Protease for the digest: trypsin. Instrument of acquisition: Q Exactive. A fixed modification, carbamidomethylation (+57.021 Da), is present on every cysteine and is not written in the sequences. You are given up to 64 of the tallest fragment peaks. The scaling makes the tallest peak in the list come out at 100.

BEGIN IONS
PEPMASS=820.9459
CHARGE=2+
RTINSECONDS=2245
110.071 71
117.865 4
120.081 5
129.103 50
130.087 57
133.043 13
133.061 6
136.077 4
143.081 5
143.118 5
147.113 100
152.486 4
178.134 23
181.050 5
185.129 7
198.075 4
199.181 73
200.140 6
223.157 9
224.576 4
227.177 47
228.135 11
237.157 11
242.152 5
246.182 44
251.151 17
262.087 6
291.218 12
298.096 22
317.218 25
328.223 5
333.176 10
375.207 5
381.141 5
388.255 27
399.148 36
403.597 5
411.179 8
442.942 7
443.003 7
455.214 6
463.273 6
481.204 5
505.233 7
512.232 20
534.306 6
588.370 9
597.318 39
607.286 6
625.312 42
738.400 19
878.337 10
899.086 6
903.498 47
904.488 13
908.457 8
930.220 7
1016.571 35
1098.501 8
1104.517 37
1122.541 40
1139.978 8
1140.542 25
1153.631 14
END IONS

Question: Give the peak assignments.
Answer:
147.113	y1+
246.182	y2+
317.218	y3+
388.255	y4+
588.370	y6+
903.498	y10+
1016.571	y11+
1153.631	y12+
227.177	b2+
328.223	b3+
625.312	b5+
738.400	b6+
1140.542	b11+
129.103	y1-H2O+
130.087	y1-NH3+
1122.541	b11-H2O+
199.181	a2+
597.318	a5+
143.081	internal-AA
185.129	internal-LA
223.157	internal-HL-CO
251.151	internal-HL
262.087	internal-TC
298.096	internal-CH
411.179	internal-CHL
512.232	internal-ITCH
110.071	imm(H)
133.043	imm(C(cam))

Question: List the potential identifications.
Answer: IITCHLGNGSSLAAVK (firm)

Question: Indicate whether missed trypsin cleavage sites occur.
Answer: It has none.

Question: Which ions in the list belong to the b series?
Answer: b2, b3, b5, b6 and b11.

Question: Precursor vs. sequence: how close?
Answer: Expected m/z 820.9431; deviation +3.5 ppm.

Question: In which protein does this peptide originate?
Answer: Acetate kinase (ackA, A0A0B7H073, Treponema phagedenis), residues 203 to 218.